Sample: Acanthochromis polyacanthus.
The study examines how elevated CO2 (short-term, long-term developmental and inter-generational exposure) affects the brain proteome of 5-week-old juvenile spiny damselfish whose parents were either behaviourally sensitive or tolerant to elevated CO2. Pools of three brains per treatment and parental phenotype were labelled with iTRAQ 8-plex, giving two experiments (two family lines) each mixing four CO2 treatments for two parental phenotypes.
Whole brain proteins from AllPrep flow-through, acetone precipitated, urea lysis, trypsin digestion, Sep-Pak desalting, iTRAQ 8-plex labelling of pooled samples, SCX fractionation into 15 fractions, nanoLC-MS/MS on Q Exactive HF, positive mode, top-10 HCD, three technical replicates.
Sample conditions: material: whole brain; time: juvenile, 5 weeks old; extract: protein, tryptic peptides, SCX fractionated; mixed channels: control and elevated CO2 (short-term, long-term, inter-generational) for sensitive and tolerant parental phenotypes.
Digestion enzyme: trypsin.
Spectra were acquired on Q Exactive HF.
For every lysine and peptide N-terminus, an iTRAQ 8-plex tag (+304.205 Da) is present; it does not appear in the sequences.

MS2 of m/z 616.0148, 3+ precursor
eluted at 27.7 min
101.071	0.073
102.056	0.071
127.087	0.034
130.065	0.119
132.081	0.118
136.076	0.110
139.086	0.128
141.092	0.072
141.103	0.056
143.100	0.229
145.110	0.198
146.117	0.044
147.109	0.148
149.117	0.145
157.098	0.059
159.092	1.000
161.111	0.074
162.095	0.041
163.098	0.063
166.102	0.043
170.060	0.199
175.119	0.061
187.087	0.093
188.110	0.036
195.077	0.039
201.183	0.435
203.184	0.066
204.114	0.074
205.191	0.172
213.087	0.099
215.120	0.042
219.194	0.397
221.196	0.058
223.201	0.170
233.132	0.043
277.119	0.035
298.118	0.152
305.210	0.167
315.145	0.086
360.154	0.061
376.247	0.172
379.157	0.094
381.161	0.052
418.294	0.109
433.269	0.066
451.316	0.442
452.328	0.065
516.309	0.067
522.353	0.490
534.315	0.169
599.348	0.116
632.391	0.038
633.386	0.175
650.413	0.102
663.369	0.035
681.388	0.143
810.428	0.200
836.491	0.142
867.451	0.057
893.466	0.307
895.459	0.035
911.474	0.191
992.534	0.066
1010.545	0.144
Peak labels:
y1 +K	451.316
y2 +A	522.353
y3 +Q	650.413
y4 +W	836.491
b1 +A	376.247
b2 +G	433.269
b3 +T	534.315
b4 +F	681.388
b5 +E	810.428
b6 +T	911.474
b7 +V	1010.545
y3-17	633.386
b3-18	516.309
b4-18	663.369
b6-18	893.466
b7-18	992.534
int FE	277.119
int WQ	315.145
imm(Q)	101.071
imm(E)	102.056
imm(W)	159.092
cleaved tag	305.210
Hits: {"AGTFETVWQAK": 0.99}
Chemical formula: C71[13C]14H132N20[15N]2O23; Cleavages seen: 10 of 10; Organism: Acanthochromis polyacanthus; Residues the ladder does not order: none